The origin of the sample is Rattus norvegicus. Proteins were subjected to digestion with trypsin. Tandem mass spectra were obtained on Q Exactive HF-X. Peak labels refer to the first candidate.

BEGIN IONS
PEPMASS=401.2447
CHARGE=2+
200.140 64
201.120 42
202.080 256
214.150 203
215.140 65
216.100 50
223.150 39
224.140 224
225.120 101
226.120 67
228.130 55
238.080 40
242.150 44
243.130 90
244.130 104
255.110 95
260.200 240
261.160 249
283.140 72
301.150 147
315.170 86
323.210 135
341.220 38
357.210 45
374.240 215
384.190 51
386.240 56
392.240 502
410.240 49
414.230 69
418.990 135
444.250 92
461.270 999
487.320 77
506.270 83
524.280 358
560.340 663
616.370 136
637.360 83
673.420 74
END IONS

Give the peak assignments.
224.140: b2-18
225.120: b2-17
242.150: b2
260.200: y2
283.140: internal-VSN-18
301.150: internal-VSN
323.210: b3-18
341.220: b3
357.210: y3-17
374.240: y3
392.240: prec-18^2+
410.240: b4-18
444.250: y4-17
461.270: y4
524.280: b5-18
560.340: y5
637.360: b6-18
673.420: y6

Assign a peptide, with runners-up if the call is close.
QLVSNLK (confidence 99%)

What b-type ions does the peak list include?
b2 and b3.

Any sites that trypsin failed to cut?
No missed cleavages.

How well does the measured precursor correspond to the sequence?
The mass error is -0.9 ppm, as the calculated m/z is 401.2451.

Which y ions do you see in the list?
y2, y3, y4, y5 and y6.